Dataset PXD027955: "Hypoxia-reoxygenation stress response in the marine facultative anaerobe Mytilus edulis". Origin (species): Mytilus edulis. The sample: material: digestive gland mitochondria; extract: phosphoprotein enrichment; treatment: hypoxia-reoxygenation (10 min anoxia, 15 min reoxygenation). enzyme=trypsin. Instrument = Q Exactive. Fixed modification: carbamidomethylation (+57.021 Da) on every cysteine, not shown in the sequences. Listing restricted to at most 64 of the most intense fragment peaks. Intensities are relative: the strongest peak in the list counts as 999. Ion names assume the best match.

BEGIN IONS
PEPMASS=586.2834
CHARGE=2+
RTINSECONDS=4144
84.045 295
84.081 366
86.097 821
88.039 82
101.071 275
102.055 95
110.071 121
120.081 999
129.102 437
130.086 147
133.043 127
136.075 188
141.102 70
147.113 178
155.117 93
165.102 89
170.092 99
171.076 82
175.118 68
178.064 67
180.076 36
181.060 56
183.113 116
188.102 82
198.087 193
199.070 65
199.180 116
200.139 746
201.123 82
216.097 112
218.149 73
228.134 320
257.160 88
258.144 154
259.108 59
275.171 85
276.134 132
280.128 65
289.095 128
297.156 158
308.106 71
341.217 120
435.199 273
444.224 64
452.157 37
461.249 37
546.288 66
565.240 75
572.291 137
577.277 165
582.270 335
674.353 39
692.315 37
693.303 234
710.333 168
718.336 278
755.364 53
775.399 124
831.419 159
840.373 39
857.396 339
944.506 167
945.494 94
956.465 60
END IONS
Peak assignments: 147.113 -> y1 +K | 275.171 -> y2 +Q | 435.199 -> y3 +C | 582.270 -> y4 +F | 710.333 -> y5 +Q | 857.396 -> y6 +F | 956.465 -> y7 +V | 216.097 -> b2 +QS | 129.102 -> y1-H2O | 130.086 -> y1-NH3 | 257.160 -> y2-H2O | 258.144 -> y2-NH3 | 565.240 -> y4-NH3 | 693.303 -> y5-NH3 | 840.373 -> y6-NH3 | 198.087 -> b2-H2O | 199.070 -> b2-NH3 | 297.156 -> b3-H2O | 444.224 -> b4-H2O | 101.071 -> a1 | 188.102 -> a2 | 577.277 -> prec-H2O^2 | 276.134 -> int(FQ) | 289.095 -> int(CQ) | 308.106 -> int(FC) | 84.045 -> imm(Q-NH3) | 84.081 -> imm(K-NH3) | 120.081 -> imm(F) | 133.043 -> imm(C(cam))
Sequence: QSVFQFCQK
Match probability: 0.99
Mods: only the fixed ones; Theoretical neutral mass: 1170.5492 Da; Mass error: +2.6 ppm; Share of listed intensity explained: 54%; Backbone bonds with an ion: 7 of 8; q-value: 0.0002; Protein's organism: Mytilus edulis; Neutral mass: 1170.552 Da